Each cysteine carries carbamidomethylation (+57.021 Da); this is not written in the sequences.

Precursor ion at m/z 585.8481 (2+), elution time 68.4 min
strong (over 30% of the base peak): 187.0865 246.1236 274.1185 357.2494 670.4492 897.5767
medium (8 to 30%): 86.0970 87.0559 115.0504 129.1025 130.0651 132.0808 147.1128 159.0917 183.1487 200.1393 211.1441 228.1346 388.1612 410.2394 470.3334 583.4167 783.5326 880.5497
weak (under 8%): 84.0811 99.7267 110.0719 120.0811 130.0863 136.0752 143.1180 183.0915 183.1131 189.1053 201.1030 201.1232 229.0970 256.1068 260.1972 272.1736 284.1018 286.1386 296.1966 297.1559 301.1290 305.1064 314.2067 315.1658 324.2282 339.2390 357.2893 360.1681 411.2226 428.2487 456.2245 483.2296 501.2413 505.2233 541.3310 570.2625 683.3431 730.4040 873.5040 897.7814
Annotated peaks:
  84.0811 immonium K-NH3
  86.0970 immonium L/I
  87.0559 immonium N
  129.1025 y1-H2O
  130.0863 y1-NH3
  147.1128 y1
  159.0917 immonium W
  183.1131 internal-LS-H2O
  183.1487 internal-LP-CO
  200.1393 internal-NL-CO
  201.1232 internal-LS
  211.1441 internal-LP
  228.1346 internal-NL
  246.1236 a2
  256.1068 b2-H2O
  260.1972 y2
  274.1185 b2
  296.1966 internal-LSI-H2O
  297.1559 internal-NLS-H2O
  301.1290 internal-WN
  314.2067 internal-LSI
  315.1658 internal-NLS
  324.2282 internal-ILP
  339.2390 y3-H2O
  357.2494 y3
  360.1681 a3
  388.1612 b3
  428.2487 internal-NLSI
  470.3334 y4
  483.2296 b4-H2O
  501.2413 b4
  570.2625 b5-H2O
  583.4167 y5
  670.4492 y6
  783.5326 y7
  880.5497 y8-NH3
  897.5767 y8
Best hit: SWNLSILPLK
Confidence: high
Modified residues: none
Formula: C56H91N13O14
Theoretical neutral mass: 1169.6808 Da
Mass error: +0.7 ppm
Share of listed intensity explained: 81%
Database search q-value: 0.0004
Source protein: C-1-tetrahydrofolate synthase, cytoplasmic (PSYICH_LOCUS15104, A0A9P0GLG2)
Measured neutral mass: 1169.682 Da
Stretches of unproven order: S1-W2

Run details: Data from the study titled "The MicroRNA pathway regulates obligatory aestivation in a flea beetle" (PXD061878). Sampled organism(s): Psylliodes chrysocephalus. Sample details: material: whole body, adult females (pool of 4). Protein digestion was performed with trypsin. The spectra come from Q Exactive, and fragmentation was by HCD.